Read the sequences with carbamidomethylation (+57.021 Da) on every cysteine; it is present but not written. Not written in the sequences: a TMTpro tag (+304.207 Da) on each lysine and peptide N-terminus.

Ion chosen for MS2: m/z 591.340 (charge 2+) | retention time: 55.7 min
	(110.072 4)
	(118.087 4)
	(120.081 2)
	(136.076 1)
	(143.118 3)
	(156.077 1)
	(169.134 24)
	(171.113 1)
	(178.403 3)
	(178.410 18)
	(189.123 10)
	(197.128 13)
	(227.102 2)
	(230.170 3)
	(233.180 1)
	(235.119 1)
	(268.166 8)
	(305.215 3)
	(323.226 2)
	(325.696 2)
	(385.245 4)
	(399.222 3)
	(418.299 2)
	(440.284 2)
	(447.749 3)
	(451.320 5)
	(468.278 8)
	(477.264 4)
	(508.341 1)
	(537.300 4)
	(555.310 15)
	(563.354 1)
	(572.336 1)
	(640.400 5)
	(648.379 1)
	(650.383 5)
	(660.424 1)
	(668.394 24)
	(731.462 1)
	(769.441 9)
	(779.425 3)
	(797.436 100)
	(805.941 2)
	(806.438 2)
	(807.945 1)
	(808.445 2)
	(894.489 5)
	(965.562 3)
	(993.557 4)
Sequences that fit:
1. YSLEPVAV: 99%
Chemical formula: C49[13C]7H89N9[15N]2O16
Matched intensity: 79%
Bonds covered: 7 of 7
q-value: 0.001
Taxon: Homo sapiens
Precursor neutral mass: 1180.665 Da
Peptide ends: one end was not made by the enzyme
Peaks accounted for:
y(1) 118.087
immonium Y 136.076
internal-PV-28 169.134
y(2)-18 171.113
y(2) 189.123
internal-PV 197.128
internal-EP 227.102
internal-PVA 268.166
intact tag 305.215
y(4) 385.245
a(1) 440.284
b(1) 468.278
b(2)-18 537.300
b(2) 555.310
a(3) 640.400
b(3)-18 650.383
b(3) 668.394
a(4) 769.441
b(4)-18 779.425
b(4) 797.436
b(5) 894.489
a(6) 965.562
b(6) 993.557

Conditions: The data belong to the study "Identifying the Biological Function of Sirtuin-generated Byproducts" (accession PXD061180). Sample organism: Homo sapiens. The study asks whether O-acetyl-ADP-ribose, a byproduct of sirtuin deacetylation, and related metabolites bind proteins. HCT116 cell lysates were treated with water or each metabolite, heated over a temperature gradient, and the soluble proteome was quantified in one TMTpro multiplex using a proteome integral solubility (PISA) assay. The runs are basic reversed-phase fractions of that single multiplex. Sample conditions: strain: HCT116; material: cell lysate; extract: soluble fraction after 48-58 °C heat gradient; multiplexed treatments: water control, O-acetyl-ADP-ribose, ADP-ribose, nicotinamide, NAD, AMP (1 mM each). Protease: trypsin. The spectra come from Orbitrap Fusion Lumos, and fragmentation was by HCD.